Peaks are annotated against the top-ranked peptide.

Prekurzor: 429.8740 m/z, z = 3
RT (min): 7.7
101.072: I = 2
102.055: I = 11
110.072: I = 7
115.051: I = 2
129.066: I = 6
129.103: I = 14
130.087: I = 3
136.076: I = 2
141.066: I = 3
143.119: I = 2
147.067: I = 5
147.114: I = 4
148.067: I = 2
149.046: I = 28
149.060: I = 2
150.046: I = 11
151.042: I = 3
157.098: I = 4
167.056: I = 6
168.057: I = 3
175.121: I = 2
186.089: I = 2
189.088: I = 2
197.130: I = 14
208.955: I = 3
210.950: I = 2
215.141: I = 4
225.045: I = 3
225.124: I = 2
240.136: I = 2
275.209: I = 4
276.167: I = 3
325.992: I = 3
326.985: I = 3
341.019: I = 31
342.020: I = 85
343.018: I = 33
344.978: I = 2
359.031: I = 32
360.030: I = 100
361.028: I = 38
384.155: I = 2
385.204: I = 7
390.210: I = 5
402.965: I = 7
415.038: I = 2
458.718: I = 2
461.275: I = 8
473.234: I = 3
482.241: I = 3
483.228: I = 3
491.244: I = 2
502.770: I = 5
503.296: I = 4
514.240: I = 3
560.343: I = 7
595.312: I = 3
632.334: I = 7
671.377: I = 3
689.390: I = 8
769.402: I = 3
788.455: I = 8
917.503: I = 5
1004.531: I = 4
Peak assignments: 175.121 (y1), 276.167 (y2), 390.210 (y3), 503.296 (y4), 632.334 (y5), 769.402 (y6), 385.204 (y6^2), 458.718 (y7^2), 514.240 (y8-H2O^2), 225.124 (b2-H2O), 384.155 (b6-H2O^2), 102.055 (a1), 215.141 (a2), 110.072 (immonium H)
Best match: EIEM[Oxidation]HEINTR, highly likely
Modified residues: oxidation on M4
Elemental formula: C52H86N16O20S
Error: +5.9 ppm
Cleavages seen: 7 of 9
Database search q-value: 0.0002
Protein match: Pentamidine resistance factor, mitochondrial (PNT1, P38969)
Organism: Saccharomyces cerevisiae

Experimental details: The sample derives from Saccharomyces cerevisiae. Experimental condition: material: mitochondria; genotype: fmp40 deletion; method: Orbitrap Exploris 480, DDA positive mode. Proteins were digested with trypsin. Dissociation method: HCD.